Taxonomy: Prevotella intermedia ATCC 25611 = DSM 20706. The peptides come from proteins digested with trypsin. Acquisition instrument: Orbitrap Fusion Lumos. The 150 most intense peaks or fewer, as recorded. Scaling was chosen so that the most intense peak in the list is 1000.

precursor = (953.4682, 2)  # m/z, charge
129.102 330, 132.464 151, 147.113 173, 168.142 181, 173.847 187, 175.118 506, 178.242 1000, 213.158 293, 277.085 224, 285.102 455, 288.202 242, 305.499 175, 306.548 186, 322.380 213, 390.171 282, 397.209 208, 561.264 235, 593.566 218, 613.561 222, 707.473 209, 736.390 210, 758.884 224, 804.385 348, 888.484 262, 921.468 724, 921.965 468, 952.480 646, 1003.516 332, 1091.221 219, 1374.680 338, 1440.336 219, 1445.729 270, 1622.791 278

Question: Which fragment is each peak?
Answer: 175.118 (y(1) +R), 561.264 (y(4) +QEE), 804.385 (y(6) +KD), 1003.516 (y(8) +AK), 1374.680 (y(11) +LEQ[+0.9840]), 1445.729 (y(12) +A), 758.884 (y(13) 2+ +A), 277.085 (b(2) +M[+15.9949]E), 390.171 (b(3) +L), 397.209 (b(4)-CH4SO), 921.468 (prec-CH4SO 2+), 921.965 (prec-CH4SO 2+ isotope)

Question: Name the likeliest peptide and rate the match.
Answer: M[+15.9949]ELAALEQ[+0.9840]AKKDQEER
Estimated probability: 95%